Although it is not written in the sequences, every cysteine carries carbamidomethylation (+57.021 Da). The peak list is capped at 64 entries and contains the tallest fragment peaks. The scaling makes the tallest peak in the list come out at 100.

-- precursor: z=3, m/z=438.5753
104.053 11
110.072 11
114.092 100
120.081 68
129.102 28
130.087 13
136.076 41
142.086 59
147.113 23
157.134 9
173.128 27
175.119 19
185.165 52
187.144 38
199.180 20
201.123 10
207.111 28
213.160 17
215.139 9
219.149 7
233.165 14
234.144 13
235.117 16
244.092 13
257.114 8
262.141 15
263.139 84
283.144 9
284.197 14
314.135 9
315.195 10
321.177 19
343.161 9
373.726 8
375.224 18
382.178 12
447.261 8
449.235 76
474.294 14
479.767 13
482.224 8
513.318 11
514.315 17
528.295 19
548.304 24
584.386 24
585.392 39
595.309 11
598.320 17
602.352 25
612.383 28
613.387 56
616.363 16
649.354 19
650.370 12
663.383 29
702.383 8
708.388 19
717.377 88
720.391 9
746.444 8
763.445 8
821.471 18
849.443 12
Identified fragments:
147.113: y1
234.144: y2
321.177: y3
449.235: y5
548.304: y6
649.354: y7
720.391: y8
213.160: b2
284.197: b3
447.261: b4
129.102: y1-H2O
130.087: y1-NH3
702.383: y8-H2O
849.443: y9-H2O
185.165: a2
382.178: internal-AYF
120.081: F immonium
136.076: Y immonium
Proposed peptide: VIAYFATVGASSK (confidence 0.99)
Elemental formula: C61H96N14O18
Theoretical neutral mass: 1312.7027 Da
Mass error: +1.0 ppm
Explained intensity: 30%
Bond coverage: 10 of 12
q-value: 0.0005
From protein: Myosin heavy chain, muscle (PSYICH_LOCUS1747, A0A9P0CBR1)
Protein positions: 193-205
Observed mass: 1312.704 Da
Order not fixed by the main ion series: V1-I2, G9-A10

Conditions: Origin (species): Psylliodes chrysocephalus. Experimental condition: material: whole body, adult females (pool of 4). Digestion protease: trypsin. Mass spectrometer: Q Exactive. Fragmentation method: HCD.